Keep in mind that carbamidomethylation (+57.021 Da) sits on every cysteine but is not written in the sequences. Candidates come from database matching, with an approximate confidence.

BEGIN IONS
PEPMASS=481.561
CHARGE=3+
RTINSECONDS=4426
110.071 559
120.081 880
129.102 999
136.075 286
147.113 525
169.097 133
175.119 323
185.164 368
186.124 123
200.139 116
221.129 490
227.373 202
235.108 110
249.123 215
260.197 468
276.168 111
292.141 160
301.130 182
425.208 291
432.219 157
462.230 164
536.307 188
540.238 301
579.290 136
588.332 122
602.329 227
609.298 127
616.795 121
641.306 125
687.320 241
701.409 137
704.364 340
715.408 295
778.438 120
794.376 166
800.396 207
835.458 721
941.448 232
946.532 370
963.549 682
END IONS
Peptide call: DQYHVLFDSYR (prob. 0.99)
Modifications: none; Formula: C66H91N17O20; Backbone bonds with an ion: 5 of 10; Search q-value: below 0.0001; Taxon: Homo sapiens; Neutral mass: 1441.661 Da; Order not shown by the fragments: D1-V5, S9-Y10
Explained peaks: 110.071 [imm H] | 120.081 [imm F] | 136.075 [imm Y] | 175.119 [y1] | 425.208 [y3] | 540.238 [y4] | 687.320 [y5] | 800.396 [y6]
Further peaks fit a co-eluting peptide: KGEIFELK (2+, m/z 482.28): 147.113 [y1] | 186.124 [b2] | 260.197 [y2] | 536.307 [y4] | 704.364 [b6] | 778.438 [y6] | 835.458 [y7]

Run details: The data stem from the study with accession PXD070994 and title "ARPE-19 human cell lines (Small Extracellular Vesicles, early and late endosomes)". In terms of species, the sample is from Homo sapiens. Sample conditions: strain: ARPE-19; material: late endosomes; genotype: wild type. Proteins were cut into peptides with trypsin. The instrument was Q Exactive HF.